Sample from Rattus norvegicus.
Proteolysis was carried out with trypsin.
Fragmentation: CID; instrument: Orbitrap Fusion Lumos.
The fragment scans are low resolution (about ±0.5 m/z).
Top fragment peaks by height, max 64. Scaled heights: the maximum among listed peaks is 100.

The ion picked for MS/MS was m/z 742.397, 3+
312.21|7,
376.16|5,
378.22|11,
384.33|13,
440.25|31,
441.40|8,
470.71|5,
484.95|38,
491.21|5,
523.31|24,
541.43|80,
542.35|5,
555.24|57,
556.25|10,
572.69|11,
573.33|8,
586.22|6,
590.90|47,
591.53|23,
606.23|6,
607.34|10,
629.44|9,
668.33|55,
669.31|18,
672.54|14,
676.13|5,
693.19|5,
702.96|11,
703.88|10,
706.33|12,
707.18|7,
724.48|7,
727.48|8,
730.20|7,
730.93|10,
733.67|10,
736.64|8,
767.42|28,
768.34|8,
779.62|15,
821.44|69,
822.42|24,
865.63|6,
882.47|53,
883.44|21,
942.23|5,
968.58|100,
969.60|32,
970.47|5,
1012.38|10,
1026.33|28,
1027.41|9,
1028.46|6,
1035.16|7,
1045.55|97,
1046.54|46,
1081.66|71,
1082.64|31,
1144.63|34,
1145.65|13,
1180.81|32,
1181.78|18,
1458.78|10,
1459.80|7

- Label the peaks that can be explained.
  b(6) 968.58
y(8) 1045.55
b(7)++ 541.43
b(7) 1081.66
b(5) 821.44
y(4) 555.24
y(5) 668.33
y(7) 882.47
b(8)++ 590.90
y(8) 13C 1046.54
b(6)++ 484.95
y(9) 1144.63
b(6) 13C 969.60
b(8) 1180.81
y(3) 440.25
b(7) 13C 1082.64
b(15)++ 1026.33
y(6) 767.42
b(5) 13C 822.42
y(8)++ 523.31
y(7) 13C 883.44
b(8) 13C 1181.78
y(5) 13C 669.31
b(11)++ 779.62
b(9)++ 672.54
y(6)++ 384.33
y(9) 13C 1145.65
b(4) 706.33
y(11)++ 702.96
y(9)++ 572.69
y(4) 13C 556.25
b(10) 1458.78
b(3) 607.34
y(10)++ 629.44
y(6) 13C 768.34
y(3) 13C 441.40
precursor-H2O+++ 736.64
b(10)++ 730.20
b(10) 13C 1459.80
y(2) 312.21
b(4) 13C 707.18
y(15)++ 942.23

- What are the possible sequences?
  (+229.16)-ITYVDFLVYDVLDQHR 99%

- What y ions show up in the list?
  y2, y3, y4, y5, y6, y7, y8, y9, y10, y11 and y15.

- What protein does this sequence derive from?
  Glutathione S-transferase Mu 2 (Gstm2, P08010), residues 153 to 168 (other genes whose proteins hold it: 1).

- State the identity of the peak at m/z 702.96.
  m/z: 702.96 | Ion: y(11)++ | Description: the last 11 residues (FLVYDVLDQHR), charge 2+